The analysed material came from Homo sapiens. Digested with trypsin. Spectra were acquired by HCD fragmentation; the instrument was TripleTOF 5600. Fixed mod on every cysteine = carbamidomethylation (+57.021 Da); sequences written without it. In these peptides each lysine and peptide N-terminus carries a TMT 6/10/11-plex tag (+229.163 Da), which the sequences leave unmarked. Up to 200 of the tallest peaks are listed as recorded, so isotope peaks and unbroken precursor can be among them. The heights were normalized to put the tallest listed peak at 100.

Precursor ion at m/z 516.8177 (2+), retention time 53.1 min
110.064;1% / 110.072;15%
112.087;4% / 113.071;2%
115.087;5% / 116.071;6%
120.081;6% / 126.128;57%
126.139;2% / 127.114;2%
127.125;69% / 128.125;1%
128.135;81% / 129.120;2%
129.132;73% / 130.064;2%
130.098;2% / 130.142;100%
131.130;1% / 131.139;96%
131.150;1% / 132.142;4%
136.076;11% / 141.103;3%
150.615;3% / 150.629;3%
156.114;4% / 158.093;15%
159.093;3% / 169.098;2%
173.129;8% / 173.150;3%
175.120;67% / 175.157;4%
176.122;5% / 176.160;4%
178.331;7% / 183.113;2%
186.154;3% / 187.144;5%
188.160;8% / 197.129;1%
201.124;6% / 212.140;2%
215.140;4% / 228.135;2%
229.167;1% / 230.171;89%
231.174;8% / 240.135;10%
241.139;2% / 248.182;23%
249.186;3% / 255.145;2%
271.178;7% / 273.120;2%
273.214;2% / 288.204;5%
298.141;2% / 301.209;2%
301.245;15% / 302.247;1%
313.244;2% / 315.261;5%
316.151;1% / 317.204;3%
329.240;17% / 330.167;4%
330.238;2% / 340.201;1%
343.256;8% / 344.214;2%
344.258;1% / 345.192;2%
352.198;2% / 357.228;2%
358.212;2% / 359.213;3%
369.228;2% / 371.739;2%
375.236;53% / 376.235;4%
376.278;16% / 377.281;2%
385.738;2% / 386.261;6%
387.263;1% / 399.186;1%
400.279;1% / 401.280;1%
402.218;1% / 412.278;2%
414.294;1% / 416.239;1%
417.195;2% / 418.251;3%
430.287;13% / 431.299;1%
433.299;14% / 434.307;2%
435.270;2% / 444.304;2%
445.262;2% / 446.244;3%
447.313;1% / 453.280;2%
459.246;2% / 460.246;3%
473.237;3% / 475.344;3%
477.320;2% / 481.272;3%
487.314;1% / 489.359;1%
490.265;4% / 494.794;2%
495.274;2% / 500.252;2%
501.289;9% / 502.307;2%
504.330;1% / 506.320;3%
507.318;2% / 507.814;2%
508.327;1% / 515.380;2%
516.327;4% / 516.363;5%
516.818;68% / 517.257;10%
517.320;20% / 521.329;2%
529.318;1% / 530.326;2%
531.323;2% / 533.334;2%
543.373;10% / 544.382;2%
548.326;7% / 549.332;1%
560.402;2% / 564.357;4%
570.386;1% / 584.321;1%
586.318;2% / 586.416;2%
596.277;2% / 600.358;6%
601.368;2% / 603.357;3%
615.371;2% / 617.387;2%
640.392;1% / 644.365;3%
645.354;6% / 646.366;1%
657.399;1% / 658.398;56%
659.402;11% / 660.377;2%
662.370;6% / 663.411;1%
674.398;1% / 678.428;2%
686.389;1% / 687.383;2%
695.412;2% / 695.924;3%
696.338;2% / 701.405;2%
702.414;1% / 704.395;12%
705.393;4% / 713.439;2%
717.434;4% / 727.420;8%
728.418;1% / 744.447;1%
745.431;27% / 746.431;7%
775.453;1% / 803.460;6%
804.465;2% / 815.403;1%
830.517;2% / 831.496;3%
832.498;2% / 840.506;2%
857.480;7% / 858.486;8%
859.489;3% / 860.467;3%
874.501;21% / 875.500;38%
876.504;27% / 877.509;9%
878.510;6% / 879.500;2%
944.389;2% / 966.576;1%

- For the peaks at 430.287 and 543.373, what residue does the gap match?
  The match is leucine or isoleucine (L/I): gap 113.086, residue mass 113.084.

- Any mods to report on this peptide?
  No modification to report.

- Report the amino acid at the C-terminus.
  Arginine (R)

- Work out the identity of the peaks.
  112.09 R-NH3 immonium; 126.13 reporter ion; 127.13 reporter ion; 128.13 reporter ion; 128.14 reporter ion; 129.13 reporter ion; 130.14 reporter ion; 131.13 reporter ion; 131.14 reporter ion; 131.15 reporter ion; 132.14 reporter ion iso1; 158.09 y1-NH3; 175.12 y1; 176.12 y1 iso1; 230.17 intact tag; 231.17 intact tag iso1; 271.18 y2-NH3; 288.20 y2; 298.14 internal LDS-H2O; 301.25 a1; 302.25 a1 iso1; 316.15 internal LDS; 329.24 b1; 330.17 internal TLD; 357.23 y3-H2O; 358.21 y3-NH3; 375.24 y3; 412.28 b2-H2O; 430.29 b2; 473.24 y4-NH3; 490.27 y4; 507.81 prec-H2O++; 516.82 prec++; 517.32 prec++ iso1; 543.37 b3; 544.38 b3 iso1; 586.32 y5-NH3; 640.39 b4-H2O; 658.40 b4; 659.40 b4 iso1; 686.39 y6-H2O; 704.40 y6; 705.39 y6 iso1; 717.43 a5; 727.42 b5-H2O; 728.42 b5-H2O iso1; 745.43 b5; 746.43 b5 iso1; 840.51 b6-H2O

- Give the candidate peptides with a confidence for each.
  {"VTLDSLR": 0.99}

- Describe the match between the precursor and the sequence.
  The calculated m/z equals 516.8162; accordingly, the error equals +2.9 ppm.

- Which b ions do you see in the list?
  b1, b2, b3, b4 and b5.